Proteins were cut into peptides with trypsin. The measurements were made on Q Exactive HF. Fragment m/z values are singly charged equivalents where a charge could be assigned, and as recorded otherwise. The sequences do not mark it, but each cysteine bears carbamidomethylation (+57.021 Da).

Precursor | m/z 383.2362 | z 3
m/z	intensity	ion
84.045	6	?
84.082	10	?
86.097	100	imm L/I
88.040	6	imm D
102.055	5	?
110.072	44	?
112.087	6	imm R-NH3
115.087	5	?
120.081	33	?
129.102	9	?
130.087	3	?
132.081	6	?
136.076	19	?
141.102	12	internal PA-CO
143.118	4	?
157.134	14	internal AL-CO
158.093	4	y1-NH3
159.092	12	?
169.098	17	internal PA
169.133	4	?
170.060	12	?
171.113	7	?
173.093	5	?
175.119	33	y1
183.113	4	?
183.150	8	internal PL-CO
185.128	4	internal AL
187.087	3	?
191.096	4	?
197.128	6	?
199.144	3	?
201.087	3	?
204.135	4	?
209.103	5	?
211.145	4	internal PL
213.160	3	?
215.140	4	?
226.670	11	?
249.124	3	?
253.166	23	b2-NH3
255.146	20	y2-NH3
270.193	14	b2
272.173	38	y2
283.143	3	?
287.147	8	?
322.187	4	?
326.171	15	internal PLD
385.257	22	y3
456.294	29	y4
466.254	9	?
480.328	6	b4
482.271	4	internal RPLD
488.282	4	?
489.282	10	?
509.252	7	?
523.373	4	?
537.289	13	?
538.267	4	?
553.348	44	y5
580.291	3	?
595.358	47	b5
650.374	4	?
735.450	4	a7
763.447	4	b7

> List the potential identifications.
LRPLDPALPR
How sure: almost certain

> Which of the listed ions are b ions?
b2, b4, b5 and b7.

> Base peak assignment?
mz=86.097; ion=imm L/I; description=the immonium ion of leucine or isoleucine